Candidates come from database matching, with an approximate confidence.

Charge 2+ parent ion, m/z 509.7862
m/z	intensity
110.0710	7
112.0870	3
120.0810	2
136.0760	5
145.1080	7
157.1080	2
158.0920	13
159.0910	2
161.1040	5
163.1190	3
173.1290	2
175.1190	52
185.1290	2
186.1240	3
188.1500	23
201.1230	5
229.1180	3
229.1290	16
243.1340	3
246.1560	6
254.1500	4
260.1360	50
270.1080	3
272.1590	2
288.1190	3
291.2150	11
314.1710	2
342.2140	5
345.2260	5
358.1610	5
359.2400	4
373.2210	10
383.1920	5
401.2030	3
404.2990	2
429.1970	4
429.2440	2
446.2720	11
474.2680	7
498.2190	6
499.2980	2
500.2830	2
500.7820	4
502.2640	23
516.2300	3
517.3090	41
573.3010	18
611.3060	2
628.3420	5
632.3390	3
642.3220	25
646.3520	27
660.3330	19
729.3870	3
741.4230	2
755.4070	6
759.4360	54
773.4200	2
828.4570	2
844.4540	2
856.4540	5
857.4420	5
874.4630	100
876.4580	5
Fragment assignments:
- y1, 175.1190
- y2, 246.1560
- y3, 359.2400
- y4, 446.2720
- y5, 517.3090
- y6, 646.3520
- y7, 759.4360
- b1, 260.1360
- b2, 373.2210
- b3, 502.2640
- b4, 573.3010
- b5, 660.3330
- b6, 773.4200
- b7, 844.4540
- y1-H2O, 157.1080
- y1-NH3, 158.0920
- y2-NH3, 229.1290
- y3-NH3, 342.2140
- y4-NH3, 429.2440
- y5-H2O, 499.2980
- y5-NH3, 500.2830
- y6-H2O, 628.3420
- y7-H2O, 741.4230
- b5-H2O, 642.3220
- b6-H2O, 755.4070
- a2, 345.2260
- a3, 474.2680
- a5, 632.3390
- parent-H2O^2, 500.7820
- internal-SI-CO, 173.1290
- internal-IA, 185.1290
- internal-SI, 201.1230
- internal-LE, 243.1340
- internal-ASI-H2O, 254.1500
- internal-EAS-H2O, 270.1080
- internal-ASI, 272.1590
- internal-EAS, 288.1190
- internal-LEA, 314.1710
- internal-LEAS, 401.2030
- imm. R-NH3, 112.0870
- whole tag, 145.1080
Candidate sequences:
1. [+144.1021]-DLEASIAR | 0.99
Modifications: an iTRAQ 4-plex tag on the N-terminus
Molecular formula: C40[13C]3H75N12[15N]O15
Bonds covered: 7 of 7
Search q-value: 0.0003
Organism: Mus musculus
Stretches of unproven order: none

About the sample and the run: The biological material was derived from Mus musculus. Sample conditions: material: sperm; itraq mix: Cmtm4 knockout and wild type. Digest: trypsin. The data come from Q Exactive.